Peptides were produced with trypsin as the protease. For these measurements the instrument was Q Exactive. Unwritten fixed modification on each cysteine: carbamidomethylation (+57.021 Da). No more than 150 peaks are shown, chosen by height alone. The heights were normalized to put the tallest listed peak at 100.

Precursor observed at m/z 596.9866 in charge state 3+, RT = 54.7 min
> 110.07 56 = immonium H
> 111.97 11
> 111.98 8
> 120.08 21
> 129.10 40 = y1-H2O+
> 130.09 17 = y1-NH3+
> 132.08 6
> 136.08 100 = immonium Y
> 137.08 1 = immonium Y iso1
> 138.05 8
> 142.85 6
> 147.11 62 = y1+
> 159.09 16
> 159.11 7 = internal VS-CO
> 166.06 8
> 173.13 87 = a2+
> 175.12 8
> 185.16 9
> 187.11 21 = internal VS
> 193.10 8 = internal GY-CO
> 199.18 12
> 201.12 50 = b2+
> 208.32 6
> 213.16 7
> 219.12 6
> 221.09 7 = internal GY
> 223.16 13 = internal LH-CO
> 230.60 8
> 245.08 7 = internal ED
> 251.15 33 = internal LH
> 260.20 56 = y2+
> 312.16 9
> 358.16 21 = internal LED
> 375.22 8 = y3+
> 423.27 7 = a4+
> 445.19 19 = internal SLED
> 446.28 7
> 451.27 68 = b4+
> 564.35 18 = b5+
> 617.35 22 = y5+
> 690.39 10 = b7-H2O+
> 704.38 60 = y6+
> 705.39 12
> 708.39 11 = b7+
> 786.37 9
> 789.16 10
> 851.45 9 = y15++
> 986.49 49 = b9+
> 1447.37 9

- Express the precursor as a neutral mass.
  It is 1787.938 Da, since (m/z − 1.00728) × 3 gives that value.

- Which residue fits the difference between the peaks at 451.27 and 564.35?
  Delta = 113.08; match: leucine or isoleucine (L/I) (residue mass 113.08).

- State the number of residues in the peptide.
  It contains 16 residues.

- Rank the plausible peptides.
  SILHISGYDVSLEDIK
Match confidence: firm
Other possibilities: none found

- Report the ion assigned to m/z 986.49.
  mz=986.49; ion=b9+; description=the first 9 residues (SILHISGYD), charge 1+